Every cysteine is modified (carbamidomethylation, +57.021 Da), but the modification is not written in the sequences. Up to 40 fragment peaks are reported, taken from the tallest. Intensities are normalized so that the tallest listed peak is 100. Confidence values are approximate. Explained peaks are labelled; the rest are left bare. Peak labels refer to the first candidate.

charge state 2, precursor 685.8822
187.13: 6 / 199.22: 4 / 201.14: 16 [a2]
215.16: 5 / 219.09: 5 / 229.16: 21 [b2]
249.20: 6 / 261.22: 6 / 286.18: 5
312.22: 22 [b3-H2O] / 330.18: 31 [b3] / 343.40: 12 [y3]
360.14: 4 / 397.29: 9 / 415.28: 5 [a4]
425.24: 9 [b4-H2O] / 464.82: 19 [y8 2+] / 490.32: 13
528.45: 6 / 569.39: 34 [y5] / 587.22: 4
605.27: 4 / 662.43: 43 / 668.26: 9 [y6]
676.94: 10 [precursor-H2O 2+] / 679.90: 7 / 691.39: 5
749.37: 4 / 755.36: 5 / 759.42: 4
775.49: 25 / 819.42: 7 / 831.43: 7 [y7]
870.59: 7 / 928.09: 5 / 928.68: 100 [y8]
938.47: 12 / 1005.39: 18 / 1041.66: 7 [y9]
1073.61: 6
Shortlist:
#1 VETLPYVPEPVK [confident]
Formula: C65H103N13O19 | Theoretical neutral mass: 1369.7493 Da | Precursor mass error: +0.4 ppm | Matched intensity: 57% | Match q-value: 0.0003 | Species: Mus musculus | Precursor neutral mass: 1369.750 Da | Order not fixed by the main ion series: V1-E2, P8-E9, P10-K12

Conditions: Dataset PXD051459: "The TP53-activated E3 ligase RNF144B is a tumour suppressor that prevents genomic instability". Material from Mus musculus was analysed. Recorded for this sample: material: oncogene-expressing (E1A, HRas G12V) mouse embryonic fibroblasts; genotype: Rnf144b knockdown (shRNA); medium: DMEM with 10% FBS. The sample was digested using trypsin. Fragmentation by HCD; spectra measured on Orbitrap Eclipse. Fragment m/z values are accurate only to about 0.5.